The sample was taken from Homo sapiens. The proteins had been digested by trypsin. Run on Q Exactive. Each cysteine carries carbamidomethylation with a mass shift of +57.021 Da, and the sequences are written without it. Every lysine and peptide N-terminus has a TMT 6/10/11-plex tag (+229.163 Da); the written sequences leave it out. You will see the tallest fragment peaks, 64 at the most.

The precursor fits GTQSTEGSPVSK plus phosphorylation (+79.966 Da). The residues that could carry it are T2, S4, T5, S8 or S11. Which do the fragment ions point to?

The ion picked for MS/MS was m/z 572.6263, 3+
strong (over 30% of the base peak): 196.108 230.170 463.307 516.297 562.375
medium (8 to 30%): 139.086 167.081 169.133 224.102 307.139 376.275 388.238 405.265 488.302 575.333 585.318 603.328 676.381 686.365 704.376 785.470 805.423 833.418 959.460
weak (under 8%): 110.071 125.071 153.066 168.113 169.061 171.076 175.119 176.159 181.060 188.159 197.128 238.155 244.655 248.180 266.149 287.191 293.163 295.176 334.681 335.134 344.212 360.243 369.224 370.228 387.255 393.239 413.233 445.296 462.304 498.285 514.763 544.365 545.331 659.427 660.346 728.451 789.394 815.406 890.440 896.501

The site that agrees with b5+ at 704.376, b6+ at 833.418 and b7+ at 890.440 is S8 and not T5. The ion evidence from y2+ at 463.307, y3+ at 562.375 and y4+ at 659.427 matches a modified S8 and not a modification on S11. Putting the modification on S8 matches b4+ at 603.328, b5+ at 704.376 and b6+ at 833.418; putting it on S4 does not. The modified site is S8, giving GTQSTEGS[Phospho]PVSK.

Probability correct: 99%
Identified fragments:
463.307: y2+
562.375: y3+
230.170: cleaved tag
516.297: b3+
376.275: y1+
603.328: b4+
833.418: b6+
388.238: b2+
704.376: b5+
169.133: internal PV-CO
585.318: b4-H2O+
686.365: b5-H2O+
676.381: a5+
805.423: a6+
785.470: y6-H3PO4+
488.302: a3+
575.333: a4+
959.460: b8-H3PO4+
659.427: y4+
287.191: b1+
360.243: a2+
370.228: b2-H2O+
544.365: y3-H2O+
393.239: y6-H3PO4++
815.406: b6-H2O+
890.440: b7+
445.296: y2-H2O+
498.285: b3-H2O+
728.451: y5-H3PO4+
197.128: internal PV